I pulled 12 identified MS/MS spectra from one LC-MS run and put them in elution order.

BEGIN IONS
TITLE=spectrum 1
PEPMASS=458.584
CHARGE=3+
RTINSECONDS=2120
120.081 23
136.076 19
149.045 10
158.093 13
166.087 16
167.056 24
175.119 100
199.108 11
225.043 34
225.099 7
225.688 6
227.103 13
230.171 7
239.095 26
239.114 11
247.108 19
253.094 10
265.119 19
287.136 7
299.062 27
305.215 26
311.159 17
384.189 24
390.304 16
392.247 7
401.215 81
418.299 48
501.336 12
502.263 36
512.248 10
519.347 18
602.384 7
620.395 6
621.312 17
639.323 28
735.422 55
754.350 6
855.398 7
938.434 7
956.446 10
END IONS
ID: [+304.2071]-LTTDHTPER
Chance of being right: 99%
Mods: a TMTpro tag on the N-terminus
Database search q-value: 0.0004
Ions assigned:
158.093 → y(1)-NH3
175.119 → y(1)
199.108 → int(TP)
225.099 → int(DH-CO)
227.103 → int(PE)
239.114 → int(HT)
253.094 → int(DH)
287.136 → y(2)-NH3
305.215 → whole tag
311.159 → y(5)-H2O(2+)
384.189 → y(3)-NH3
390.304 → a(1)
401.215 → y(3)
418.299 → b(1)
501.336 → b(2)-H2O
502.263 → y(4)
519.347 → b(2)
602.384 → b(3)-H2O
620.395 → b(3)
621.312 → y(5)-H2O
639.323 → y(5)
735.422 → b(4)
754.350 → y(6)
855.398 → y(7)
938.434 → y(8)-H2O
956.446 → y(8)

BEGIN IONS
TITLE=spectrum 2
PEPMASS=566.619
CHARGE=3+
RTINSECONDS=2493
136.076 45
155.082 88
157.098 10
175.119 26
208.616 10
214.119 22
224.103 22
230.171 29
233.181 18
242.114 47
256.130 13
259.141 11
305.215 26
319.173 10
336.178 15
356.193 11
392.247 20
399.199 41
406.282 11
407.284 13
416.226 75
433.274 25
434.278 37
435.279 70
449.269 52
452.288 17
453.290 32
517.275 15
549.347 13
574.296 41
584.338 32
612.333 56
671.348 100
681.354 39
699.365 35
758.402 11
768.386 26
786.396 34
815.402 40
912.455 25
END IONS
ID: [+304.2071]-SGYSSPGSPGTPGSR
Chance of being right: 99%
Mods: a TMTpro tag on the N-terminus
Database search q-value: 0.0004
Ions assigned:
136.076 → imm. Y
155.082 → int(PG)
175.119 → y(1)
208.616 → y(4)(2+)
224.103 → int(SPG-H2O)
242.114 → int(SPG)
256.130 → int(PGT)
259.141 → y(5)(2+)
305.215 → whole tag
319.173 → y(3)
336.178 → y(7)(2+)
392.247 → b(1)
399.199 → y(4)-NH3
416.226 → y(4)
449.269 → b(2)
517.275 → y(5)
574.296 → y(6)
584.338 → a(3)
612.333 → b(3)
671.348 → y(7)
681.354 → b(4)-H2O
699.365 → b(4)
758.402 → a(5)
768.386 → b(5)-H2O
786.396 → b(5)
815.402 → y(9)
912.455 → y(10)

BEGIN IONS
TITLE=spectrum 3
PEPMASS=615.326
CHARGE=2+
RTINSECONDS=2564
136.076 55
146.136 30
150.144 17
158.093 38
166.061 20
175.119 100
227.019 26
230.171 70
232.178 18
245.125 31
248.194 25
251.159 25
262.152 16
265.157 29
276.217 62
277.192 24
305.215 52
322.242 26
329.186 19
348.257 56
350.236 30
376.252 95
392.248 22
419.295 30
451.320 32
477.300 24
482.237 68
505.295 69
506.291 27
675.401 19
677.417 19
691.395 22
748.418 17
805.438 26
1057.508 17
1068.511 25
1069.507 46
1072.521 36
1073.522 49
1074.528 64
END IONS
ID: [+304.2071]-NSLEGYSR
Chance of being right: 99%
Mods: a TMTpro tag on the N-terminus
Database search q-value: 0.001
Ions assigned:
136.076 → imm. Y
158.093 → y(1)-NH3
175.119 → y(1)
245.125 → y(2)-NH3
262.152 → y(2)
305.215 → whole tag
482.237 → y(4)
506.291 → b(2)
748.418 → b(4)
805.438 → b(5)

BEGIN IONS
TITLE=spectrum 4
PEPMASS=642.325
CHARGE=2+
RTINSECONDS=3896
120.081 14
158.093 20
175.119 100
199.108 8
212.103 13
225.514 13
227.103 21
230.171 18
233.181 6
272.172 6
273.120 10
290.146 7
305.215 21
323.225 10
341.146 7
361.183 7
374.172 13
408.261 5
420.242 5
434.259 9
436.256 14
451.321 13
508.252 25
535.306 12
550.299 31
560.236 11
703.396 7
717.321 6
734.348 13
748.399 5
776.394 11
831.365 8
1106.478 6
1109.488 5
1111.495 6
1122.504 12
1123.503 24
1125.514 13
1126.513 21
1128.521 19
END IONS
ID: [+304.2071]-MNPEFADR
Chance of being right: 99%
Mods: a TMTpro tag on the N-terminus
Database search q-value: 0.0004
Ions assigned:
120.081 → imm. F
158.093 → y(1)-NH3
175.119 → y(1)
199.108 → int(PE-CO)
212.103 → int(NP)
227.103 → int(PE)
273.120 → y(2)-NH3
290.146 → y(2)
305.215 → whole tag
341.146 → int(NPE)
361.183 → y(3)
374.172 → int(PEF)
408.261 → a(1)
436.256 → b(1)
508.252 → y(4)
550.299 → b(2)
560.236 → int(PEFAD)
717.321 → y(6)-NH3
734.348 → y(6)
748.399 → a(4)
776.394 → b(4)
831.365 → y(7)-NH3

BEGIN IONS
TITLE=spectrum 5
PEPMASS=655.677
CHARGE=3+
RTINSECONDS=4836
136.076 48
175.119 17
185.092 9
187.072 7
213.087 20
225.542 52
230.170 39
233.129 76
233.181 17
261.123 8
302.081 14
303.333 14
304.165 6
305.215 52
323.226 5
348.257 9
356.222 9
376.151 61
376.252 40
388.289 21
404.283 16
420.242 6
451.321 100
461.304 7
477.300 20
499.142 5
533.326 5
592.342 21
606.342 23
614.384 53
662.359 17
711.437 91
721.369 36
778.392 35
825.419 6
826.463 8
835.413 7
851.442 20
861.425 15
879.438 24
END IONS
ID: [+304.2071]-ATEDGTPYDPYK[+304.2071]
Chance of being right: 99%
Mods: a TMTpro tag on the N-terminus and a TMTpro tag on K12
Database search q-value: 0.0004
Ions assigned:
136.076 → imm. Y
185.092 → int(DP-CO)
213.087 → int(DP)
233.129 → int(PY-CO)
261.123 → int(PY)
305.215 → whole tag
348.257 → a(1)
356.222 → y(3)(2+)
376.151 → int(PYD)
376.252 → b(1)
451.321 → y(1)
477.300 → b(2)
606.342 → b(3)
614.384 → y(2)
711.437 → y(3)
721.369 → b(4)
778.392 → b(5)
826.463 → y(4)
851.442 → a(6)
861.425 → b(6)-H2O
879.438 → b(6)

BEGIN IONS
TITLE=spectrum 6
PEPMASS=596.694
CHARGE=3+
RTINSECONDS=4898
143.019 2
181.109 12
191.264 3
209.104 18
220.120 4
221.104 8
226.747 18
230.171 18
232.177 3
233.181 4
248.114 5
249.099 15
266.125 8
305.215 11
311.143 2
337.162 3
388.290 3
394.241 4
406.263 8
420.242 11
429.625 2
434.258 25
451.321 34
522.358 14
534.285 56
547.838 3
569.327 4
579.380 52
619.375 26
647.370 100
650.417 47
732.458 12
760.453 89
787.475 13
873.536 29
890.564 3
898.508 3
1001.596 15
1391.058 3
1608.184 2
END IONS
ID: [+304.2071]-DNLLIQHAGAK[+304.2071]
Chance of being right: 99%
Mods: a TMTpro tag on the N-terminus and a TMTpro tag on K11
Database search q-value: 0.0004
Ions assigned:
181.109 → int(HA-CO)
209.104 → int(HA)
266.125 → int(QH)
305.215 → whole tag
337.162 → int(QHA)
394.241 → y(5)(2+)
420.242 → b(1)
451.321 → y(1)
522.358 → y(2)
534.285 → b(2)
579.380 → y(3)
619.375 → a(3)
647.370 → b(3)
650.417 → y(4)
732.458 → a(4)
760.453 → b(4)
787.475 → y(5)
873.536 → b(5)
898.508 → y(6)-NH3
1001.596 → b(6)

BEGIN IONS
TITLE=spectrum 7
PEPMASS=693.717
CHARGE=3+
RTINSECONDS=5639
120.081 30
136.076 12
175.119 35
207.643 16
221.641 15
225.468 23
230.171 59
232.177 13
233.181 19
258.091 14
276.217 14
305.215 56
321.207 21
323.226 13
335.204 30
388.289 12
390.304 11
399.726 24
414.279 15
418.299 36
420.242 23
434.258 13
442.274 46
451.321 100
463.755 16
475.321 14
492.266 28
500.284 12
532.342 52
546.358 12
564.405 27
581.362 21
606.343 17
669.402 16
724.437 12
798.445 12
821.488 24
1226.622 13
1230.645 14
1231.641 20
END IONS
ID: [+304.2071]-GLGHEQGFGAPC[+57.0215]LK[+304.2071]
Chance of being right: 98%
Mods: a TMTpro tag on the N-terminus, carbamidomethylation on C12 and a TMTpro tag on K14
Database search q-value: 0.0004
Ions assigned:
120.081 → imm. F
258.091 → int(PC[+57.0215])
305.215 → whole tag
335.204 → b(4)(2+)
399.726 → b(5)(2+)
451.321 → y(1)
463.755 → b(6)(2+)
475.321 → b(2)
492.266 → b(7)(2+)
532.342 → b(3)
564.405 → y(2)
669.402 → b(4)
724.437 → y(3)
798.445 → b(5)
821.488 → y(4)

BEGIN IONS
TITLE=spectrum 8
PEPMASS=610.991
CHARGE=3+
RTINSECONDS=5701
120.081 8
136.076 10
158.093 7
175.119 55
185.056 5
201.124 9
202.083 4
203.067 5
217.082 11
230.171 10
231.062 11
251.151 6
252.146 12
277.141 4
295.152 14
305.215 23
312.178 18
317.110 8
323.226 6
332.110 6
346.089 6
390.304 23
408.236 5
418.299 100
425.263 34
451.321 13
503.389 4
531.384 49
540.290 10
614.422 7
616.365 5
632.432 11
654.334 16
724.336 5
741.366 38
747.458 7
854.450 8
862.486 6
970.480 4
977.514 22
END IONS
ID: [+304.2071]-LLTDDDLSNDIHR
Chance of being right: 99%
Mods: a TMTpro tag on the N-terminus
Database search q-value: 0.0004
Ions assigned:
158.093 → y(1)-NH3
175.119 → y(1)
201.124 → int(LS)
202.083 → int(SN)
203.067 → int(DD-CO)
217.082 → int(TD)
231.062 → int(DD)
251.151 → int(IH)
295.152 → y(2)-NH3
305.215 → whole tag
312.178 → y(2)
317.110 → int(SND)
332.110 → int(TDD)
346.089 → int(DDD)
390.304 → a(1)
408.236 → y(3)-NH3
418.299 → b(1)
425.263 → y(3)
503.389 → a(2)
531.384 → b(2)
540.290 → y(4)
614.422 → b(3)-H2O
632.432 → b(3)
654.334 → y(5)
724.336 → y(6)-NH3
741.366 → y(6)
747.458 → b(4)
854.450 → y(7)
862.486 → b(5)
977.514 → b(6)

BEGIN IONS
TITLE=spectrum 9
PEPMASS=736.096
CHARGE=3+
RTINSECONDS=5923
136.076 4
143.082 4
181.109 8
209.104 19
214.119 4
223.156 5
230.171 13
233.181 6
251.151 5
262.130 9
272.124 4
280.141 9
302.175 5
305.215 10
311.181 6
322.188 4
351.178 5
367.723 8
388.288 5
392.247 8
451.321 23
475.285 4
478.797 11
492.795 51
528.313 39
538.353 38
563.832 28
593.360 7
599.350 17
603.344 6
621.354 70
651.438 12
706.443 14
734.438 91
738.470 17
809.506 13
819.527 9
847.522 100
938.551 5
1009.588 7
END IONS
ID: [+304.2071]-STQLLHAAAAEASLSK[+304.2071]
Chance of being right: 99%
Mods: a TMTpro tag on the N-terminus and a TMTpro tag on K16
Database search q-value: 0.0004
Ions assigned:
143.082 → int(AA)
181.109 → int(HA-CO)
209.104 → int(HA)
214.119 → int(AAA)
223.156 → int(LH-CO)
251.151 → int(LH)
272.124 → int(AAE)
280.141 → int(HAA)
305.215 → whole tag
322.188 → int(LHA)
351.178 → int(HAAA)
392.247 → b(1)
451.321 → y(1)
475.285 → b(2)-H2O
492.795 → b(6)(2+)
528.313 → b(7)(2+)
538.353 → y(2)
563.832 → b(8)(2+)
593.360 → a(3)
599.350 → b(9)(2+)
603.344 → b(3)-H2O
621.354 → b(3)
651.438 → y(3)
706.443 → a(4)
734.438 → b(4)
738.470 → y(4)
809.506 → y(5)
819.527 → a(5)
847.522 → b(5)
938.551 → y(6)
1009.588 → y(7)

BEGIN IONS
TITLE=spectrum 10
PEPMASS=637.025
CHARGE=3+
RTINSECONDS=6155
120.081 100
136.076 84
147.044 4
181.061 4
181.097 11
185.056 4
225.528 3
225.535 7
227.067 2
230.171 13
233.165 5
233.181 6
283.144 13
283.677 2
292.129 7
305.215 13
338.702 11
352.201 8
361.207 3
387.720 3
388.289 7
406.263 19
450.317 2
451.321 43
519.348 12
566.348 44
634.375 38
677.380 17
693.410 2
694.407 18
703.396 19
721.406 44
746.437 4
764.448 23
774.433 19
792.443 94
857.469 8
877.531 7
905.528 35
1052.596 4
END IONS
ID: [+304.2071]-TLDSALFYQDK[+304.2071]
Chance of being right: 99%
Mods: a TMTpro tag on the N-terminus and a TMTpro tag on K11
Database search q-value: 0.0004
Ions assigned:
120.081 → imm. F
136.076 → imm. Y
283.677 → y(2)(2+)
292.129 → int(YQ)
305.215 → whole tag
338.702 → y(3)-H2O(2+)
406.263 → b(1)
451.321 → y(1)
519.348 → b(2)
566.348 → y(2)
634.375 → b(3)
677.380 → y(3)-NH3
693.410 → a(4)
694.407 → y(3)
703.396 → b(4)-H2O
721.406 → b(4)
764.448 → a(5)
774.433 → b(5)-H2O
792.443 → b(5)
857.469 → y(4)
877.531 → a(6)
905.528 → b(6)
1052.596 → b(7)

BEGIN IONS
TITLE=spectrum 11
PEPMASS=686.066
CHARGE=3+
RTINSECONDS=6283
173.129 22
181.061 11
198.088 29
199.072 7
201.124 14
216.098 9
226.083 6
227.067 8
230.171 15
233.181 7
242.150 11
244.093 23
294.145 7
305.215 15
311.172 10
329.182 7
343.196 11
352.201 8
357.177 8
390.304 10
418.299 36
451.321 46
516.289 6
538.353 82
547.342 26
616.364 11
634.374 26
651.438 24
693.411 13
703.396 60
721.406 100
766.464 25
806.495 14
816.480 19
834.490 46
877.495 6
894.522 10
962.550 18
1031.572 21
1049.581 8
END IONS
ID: [+304.2071]-IESSIQSLQDLSK[+304.2071]
Chance of being right: 99%
Mods: a TMTpro tag on the N-terminus and a TMTpro tag on K13
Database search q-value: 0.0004
Ions assigned:
173.129 → int(SI-CO)
198.088 → int(QS-H2O)
201.124 → int(SI)
216.098 → int(QS)
242.150 → int(IQ)
244.093 → int(QD)
305.215 → whole tag
311.172 → int(SIQ-H2O)
329.182 → int(SIQ)
357.177 → int(LQD)
390.304 → a(1)
418.299 → b(1)
451.321 → y(1)
538.353 → y(2)
547.342 → b(2)
616.364 → b(3)-H2O
634.374 → b(3)
651.438 → y(3)
693.411 → a(4)
703.396 → b(4)-H2O
721.406 → b(4)
766.464 → y(4)
806.495 → a(5)
816.480 → b(5)-H2O
834.490 → b(5)
877.495 → y(5)-NH3
894.522 → y(5)
962.550 → b(6)
1031.572 → b(7)-H2O
1049.581 → b(7)

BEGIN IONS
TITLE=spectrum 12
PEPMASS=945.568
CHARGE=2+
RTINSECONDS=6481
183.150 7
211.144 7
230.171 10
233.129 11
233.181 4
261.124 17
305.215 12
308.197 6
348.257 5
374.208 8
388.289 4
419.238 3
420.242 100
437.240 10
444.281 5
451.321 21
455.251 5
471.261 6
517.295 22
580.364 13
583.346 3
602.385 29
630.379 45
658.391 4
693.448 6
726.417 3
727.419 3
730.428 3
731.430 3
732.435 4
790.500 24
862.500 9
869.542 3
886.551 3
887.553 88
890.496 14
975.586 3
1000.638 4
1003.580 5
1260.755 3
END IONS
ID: [+304.2071]-DPIPYLPPLEK[+304.2071]
Chance of being right: 99%
Mods: a TMTpro tag on the N-terminus and a TMTpro tag on K11
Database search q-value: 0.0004
Ions assigned:
183.150 → int(PI-CO)
211.144 → int(PI)
233.129 → int(PY-CO)
261.124 → int(PY)
305.215 → whole tag
308.197 → int(PIP)
374.208 → int(IPY)
420.242 → b(1)
437.240 → int(PPLE)
444.281 → y(5)(2+)
451.321 → y(1)
471.261 → int(PIPY)
517.295 → b(2)
580.364 → y(2)
602.385 → a(3)
630.379 → b(3)
693.448 → y(3)
790.500 → y(4)
862.500 → a(5)
869.542 → y(5)-H2O
887.553 → y(5)
890.496 → b(5)
975.586 → a(6)
1000.638 → y(6)
1003.580 → b(6)
1260.755 → y(8)

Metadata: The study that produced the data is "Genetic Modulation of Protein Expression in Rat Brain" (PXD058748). Taxonomy: Rattus norvegicus. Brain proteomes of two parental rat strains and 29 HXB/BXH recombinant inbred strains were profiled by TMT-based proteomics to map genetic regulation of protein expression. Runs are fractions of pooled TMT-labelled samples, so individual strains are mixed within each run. Sample conditions: material: whole brain. Proteins were subjected to digestion with trypsin. Spectra from Orbitrap Fusion, fragmentation method HCD.